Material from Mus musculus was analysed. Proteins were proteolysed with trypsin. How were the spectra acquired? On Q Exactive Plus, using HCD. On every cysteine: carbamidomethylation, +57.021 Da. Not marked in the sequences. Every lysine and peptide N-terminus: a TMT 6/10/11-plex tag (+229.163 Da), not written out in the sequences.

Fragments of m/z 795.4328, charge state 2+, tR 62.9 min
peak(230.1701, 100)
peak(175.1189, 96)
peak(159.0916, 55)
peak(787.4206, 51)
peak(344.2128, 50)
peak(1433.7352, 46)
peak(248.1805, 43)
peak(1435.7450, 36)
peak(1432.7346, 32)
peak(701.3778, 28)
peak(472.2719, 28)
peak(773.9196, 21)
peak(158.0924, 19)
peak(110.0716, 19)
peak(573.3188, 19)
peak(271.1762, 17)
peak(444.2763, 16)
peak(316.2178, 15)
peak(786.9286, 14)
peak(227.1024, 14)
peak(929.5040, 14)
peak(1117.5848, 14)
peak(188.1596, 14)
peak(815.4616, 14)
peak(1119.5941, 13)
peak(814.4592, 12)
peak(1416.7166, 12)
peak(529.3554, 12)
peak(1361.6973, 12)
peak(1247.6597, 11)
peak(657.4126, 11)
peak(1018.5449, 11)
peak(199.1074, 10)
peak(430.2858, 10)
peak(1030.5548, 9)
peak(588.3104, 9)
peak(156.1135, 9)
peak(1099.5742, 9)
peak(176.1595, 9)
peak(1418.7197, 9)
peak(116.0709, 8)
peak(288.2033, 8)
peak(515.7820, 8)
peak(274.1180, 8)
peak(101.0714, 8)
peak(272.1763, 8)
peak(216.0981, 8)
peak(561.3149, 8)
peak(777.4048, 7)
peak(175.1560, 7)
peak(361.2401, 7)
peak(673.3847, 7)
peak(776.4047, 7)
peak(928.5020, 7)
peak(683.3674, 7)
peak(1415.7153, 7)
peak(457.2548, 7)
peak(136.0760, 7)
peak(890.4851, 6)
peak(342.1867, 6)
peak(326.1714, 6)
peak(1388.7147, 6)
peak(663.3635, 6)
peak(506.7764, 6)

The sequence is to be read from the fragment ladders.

The 2+ precursor ion, m/z 795.4328, has neutral mass 1588.851 Da.

With water plus a proton (19.018) as the starting point, the y ladder from the C-terminus reads:
y1 175.1189: +156.1011 = R
y2 288.2033: +113.0844 = L/I
y4 561.3149: +273.1116 = a mass that would fit C(+57.02) + L/I, or S + W
y6 776.4047: +215.0898 = a mass that would fit N + T, or Q + S
Delta mass, final y ion to intact peptide (MH+): 813.45 = a gap, left open

The b series goes from the N-terminus, and its starting value is a proton (1.007):
b1 344.2128: +343.2055 = N with the terminal +229.16
b2 472.2719: +128.0591 = Q
b3 573.3188: +101.0469 = T
b4 701.3778: +128.0590 = Q
b5 814.4592: +113.0814 = L/I
b6 928.5020: +114.0428 = N

Across the two ladders, b 928.5020 to the complement of y 561.3149: 101.05 = T

Sequence with mass gaps: NQTQLNT[gap 273.1116]LR. Mass does not tell L from I, so L stands for either.

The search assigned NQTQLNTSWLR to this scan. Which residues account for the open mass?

273.1116 Da is SW, whose residues add up to 273.111.
Its calculated mass is 1588.852 Da, and the precursor gives 1588.851.

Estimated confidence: secure, 99%
Marked peaks:
- imm(Q), 101.0714
- y(1)-NH3+, 158.0924
- imm(W), 159.0916
- y(1)+, 175.1189
- cleaved tag, 230.1701
- y(2)-NH3+, 271.1762
- y(2)+, 288.2033
- a(1)+, 316.2178
- b(1)+, 344.2128
- a(2)+, 444.2763
- y(3)-NH3+, 457.2548
- b(2)+, 472.2719
- y(4)+, 561.3149
- b(3)+, 573.3188
- a(4)+, 673.3847
- b(4)-H2O+, 683.3674
- b(4)+, 701.3778
- y(6)+, 776.4047
- y(6)+ M+1, 777.4048
- b(5)+, 814.4592
- b(6)+, 928.5020